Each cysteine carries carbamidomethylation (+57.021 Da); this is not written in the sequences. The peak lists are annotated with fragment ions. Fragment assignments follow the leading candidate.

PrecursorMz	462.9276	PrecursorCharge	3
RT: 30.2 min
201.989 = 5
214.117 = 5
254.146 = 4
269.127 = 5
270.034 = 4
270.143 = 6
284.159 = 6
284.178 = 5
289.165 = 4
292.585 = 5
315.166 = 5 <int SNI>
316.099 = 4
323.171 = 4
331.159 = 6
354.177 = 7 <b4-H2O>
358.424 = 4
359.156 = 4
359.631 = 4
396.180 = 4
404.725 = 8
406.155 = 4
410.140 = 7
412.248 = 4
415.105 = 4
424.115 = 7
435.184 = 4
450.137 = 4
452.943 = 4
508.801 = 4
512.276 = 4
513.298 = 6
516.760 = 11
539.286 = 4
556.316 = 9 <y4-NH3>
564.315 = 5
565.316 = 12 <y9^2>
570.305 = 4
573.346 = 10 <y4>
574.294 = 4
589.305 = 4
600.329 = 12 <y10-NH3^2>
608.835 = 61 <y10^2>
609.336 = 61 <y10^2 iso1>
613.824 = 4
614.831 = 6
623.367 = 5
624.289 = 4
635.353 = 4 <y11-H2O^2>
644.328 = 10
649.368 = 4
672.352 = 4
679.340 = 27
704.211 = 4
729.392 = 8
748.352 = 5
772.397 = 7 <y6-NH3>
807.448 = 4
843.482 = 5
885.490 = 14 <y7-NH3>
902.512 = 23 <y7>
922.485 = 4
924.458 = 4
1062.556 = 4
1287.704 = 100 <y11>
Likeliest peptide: VASNILTDRLER
Certainty: 0.90
Calculated monoisotopic mass: 1385.7627 Da; Cleavages seen: 5 of 11; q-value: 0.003; Taxon: Caulobacter vibrioides

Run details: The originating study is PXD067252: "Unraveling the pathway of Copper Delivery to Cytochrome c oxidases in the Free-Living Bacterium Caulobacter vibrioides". Material from Caulobacter vibrioides NA1000 was analysed. Conditions of this sample: strain: NA1000; material: whole cells. The sample was digested using trypsin. Run on timsTOF Pro.